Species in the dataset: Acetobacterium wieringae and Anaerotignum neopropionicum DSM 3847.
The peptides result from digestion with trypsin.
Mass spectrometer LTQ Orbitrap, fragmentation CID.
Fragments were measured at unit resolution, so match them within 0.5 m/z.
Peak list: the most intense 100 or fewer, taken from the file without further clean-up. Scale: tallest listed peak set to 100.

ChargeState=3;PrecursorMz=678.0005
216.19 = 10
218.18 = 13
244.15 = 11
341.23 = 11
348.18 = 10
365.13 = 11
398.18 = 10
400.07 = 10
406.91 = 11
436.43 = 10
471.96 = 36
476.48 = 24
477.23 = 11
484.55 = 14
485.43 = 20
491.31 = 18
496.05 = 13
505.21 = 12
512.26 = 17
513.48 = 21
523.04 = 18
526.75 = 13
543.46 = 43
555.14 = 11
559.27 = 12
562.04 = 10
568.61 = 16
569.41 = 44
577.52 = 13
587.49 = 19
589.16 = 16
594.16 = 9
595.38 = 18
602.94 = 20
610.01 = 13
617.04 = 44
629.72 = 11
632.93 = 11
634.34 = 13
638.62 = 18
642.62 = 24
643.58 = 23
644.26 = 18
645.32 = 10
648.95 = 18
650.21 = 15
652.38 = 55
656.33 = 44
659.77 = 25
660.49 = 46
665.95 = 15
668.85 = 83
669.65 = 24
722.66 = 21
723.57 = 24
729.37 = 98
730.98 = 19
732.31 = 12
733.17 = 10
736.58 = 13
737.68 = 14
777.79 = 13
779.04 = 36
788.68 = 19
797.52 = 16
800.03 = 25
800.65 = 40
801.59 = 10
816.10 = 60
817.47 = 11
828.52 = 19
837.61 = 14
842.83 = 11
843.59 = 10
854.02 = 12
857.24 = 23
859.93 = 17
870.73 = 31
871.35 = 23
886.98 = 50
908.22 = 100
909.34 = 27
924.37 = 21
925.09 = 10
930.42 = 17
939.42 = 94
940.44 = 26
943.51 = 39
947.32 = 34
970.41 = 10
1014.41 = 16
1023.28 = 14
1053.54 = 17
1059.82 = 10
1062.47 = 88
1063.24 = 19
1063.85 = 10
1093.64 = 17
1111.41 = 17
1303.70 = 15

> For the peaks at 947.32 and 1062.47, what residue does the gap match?
The difference is 115.15, which corresponds to aspartate (D), residue mass 115.03.

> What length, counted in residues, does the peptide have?
The peptide is 18 residues long.

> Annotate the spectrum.
569.41 = y5 | 729.37 = y6 +C[Carbamidomethyl] | 800.65 = y7 +A | 947.32 = y8 +F | 1062.47 = y9 +D | 555.14 = b5 | 871.35 = b8 +ANM | 970.41 = b9 +V | 543.46 = b10++ +D | 617.04 = b11++ +F | 652.38 = b12++ +A | 732.31 = b13++ +C[Carbamidomethyl] | 837.61 = b15++ +PI | 886.98 = b16++ +V | 943.51 = b17++ +I | 930.42 = y8-NH3 | 400.07 = b4-H2O | 801.59 = y7 M+1

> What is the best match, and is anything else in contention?
IGSC[Carbamidomethyl]HANMVDFAC[Carbamidomethyl]PIVIK (confidence 99%)

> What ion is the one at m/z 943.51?
At m/z 943.51 the ion is b17++, which denotes the first 17 residues (IGSCHANMVDFACPIVI), charge 2+.